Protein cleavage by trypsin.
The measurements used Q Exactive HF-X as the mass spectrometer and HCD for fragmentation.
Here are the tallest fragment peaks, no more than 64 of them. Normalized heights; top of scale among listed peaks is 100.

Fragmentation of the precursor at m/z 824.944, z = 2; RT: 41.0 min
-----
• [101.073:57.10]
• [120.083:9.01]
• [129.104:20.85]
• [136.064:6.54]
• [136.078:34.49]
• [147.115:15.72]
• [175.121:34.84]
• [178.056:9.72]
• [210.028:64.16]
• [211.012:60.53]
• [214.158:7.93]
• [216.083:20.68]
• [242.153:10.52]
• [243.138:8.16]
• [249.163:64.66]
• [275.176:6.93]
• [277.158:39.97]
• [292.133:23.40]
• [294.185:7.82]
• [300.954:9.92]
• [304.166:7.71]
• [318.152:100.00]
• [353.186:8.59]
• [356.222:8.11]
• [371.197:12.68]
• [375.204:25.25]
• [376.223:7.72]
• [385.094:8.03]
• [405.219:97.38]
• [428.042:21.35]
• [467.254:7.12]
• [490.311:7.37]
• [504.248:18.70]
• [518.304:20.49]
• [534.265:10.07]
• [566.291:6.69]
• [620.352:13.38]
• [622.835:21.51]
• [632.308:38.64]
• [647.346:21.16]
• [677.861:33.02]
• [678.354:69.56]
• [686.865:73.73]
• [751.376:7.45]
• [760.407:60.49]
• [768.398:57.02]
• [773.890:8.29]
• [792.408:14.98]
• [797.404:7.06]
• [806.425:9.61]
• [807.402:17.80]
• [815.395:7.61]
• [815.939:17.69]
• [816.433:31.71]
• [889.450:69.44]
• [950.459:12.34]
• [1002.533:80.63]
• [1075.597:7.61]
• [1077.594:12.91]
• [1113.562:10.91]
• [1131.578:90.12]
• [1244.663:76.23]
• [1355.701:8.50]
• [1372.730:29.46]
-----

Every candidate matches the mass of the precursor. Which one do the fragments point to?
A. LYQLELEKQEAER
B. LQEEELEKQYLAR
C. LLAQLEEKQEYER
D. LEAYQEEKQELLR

A, that is, LYQLELEKQEAER.

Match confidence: 0.99
Peak labels: b3 405.219; y9 1131.578; y8 1002.533; y10 1244.663; y11++ 686.865; y11-NH3++ 678.354; y7 889.450; a2 249.163; y6 760.407; imm(Q) 101.073; y12++ 768.398; b2 277.158; y5 632.308; y1 175.121; imm(Y) 136.078; y11-H2O++ 677.861; prec-NH3++ 816.433; y11 1372.730; y3 375.204; int(YQ) 292.133; y10++ 622.835; b5 647.346; b4 518.304; y4 504.248; prec-H2O++ 815.939; int(QLE) 371.197; y9-H2O 1113.562; int(QL) 242.153; int(YQLE) 534.265; int(QLE-H2O) 353.186; y11-NH3 1355.701; int(LE) 243.138; int(LEL) 356.222; int(QL-CO) 214.158; y2 304.166; a4 490.311; y9++ 566.291